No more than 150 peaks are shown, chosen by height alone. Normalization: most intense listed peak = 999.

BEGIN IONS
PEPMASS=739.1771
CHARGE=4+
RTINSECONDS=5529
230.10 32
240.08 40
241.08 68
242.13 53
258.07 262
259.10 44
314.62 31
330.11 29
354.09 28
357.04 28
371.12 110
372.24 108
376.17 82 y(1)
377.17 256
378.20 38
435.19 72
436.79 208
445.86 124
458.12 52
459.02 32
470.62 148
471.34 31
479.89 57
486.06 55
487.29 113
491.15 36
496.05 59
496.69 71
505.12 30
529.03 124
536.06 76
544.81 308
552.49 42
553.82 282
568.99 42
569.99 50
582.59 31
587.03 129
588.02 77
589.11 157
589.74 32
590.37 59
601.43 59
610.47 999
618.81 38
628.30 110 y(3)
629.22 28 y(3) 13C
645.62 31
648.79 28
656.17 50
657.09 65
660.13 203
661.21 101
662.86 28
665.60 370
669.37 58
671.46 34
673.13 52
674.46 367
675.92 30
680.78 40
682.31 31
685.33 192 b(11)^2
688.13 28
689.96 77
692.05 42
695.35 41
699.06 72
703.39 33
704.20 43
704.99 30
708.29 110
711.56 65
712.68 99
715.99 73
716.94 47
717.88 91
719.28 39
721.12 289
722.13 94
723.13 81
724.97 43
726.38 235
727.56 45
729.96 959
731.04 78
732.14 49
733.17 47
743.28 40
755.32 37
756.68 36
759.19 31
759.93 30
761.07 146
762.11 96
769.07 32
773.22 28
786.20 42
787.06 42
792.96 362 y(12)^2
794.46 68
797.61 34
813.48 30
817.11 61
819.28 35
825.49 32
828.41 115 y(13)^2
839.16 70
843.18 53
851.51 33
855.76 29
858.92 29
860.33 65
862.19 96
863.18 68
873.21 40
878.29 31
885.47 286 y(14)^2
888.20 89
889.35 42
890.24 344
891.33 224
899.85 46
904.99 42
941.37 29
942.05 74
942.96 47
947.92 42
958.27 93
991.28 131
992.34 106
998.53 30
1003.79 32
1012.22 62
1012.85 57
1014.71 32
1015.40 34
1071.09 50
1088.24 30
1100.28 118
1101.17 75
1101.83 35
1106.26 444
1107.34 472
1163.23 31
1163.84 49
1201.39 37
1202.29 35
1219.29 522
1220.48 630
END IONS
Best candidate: (tmt)-EGQELTALLNAPHIQALLLAHDK(tmt)
Probability: 0.95
Other candidates: none close
Chemical formula: C127[13C]8H223N33[15N]2O38
Monoisotopic mass: 2952.6802 Da
Intensity explained: 8%
Bonds covered: 5 of 22
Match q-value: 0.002
Species: Mus musculus
Residues the ladder does not order: E1-L9, P12-A20, H21-D22

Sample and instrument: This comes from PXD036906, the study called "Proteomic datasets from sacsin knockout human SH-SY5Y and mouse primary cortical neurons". The sample is from Mus musculus. Proteolysis: trypsin. Fragmentation = CID. The fragment scans are low resolution (about ±0.5 m/z).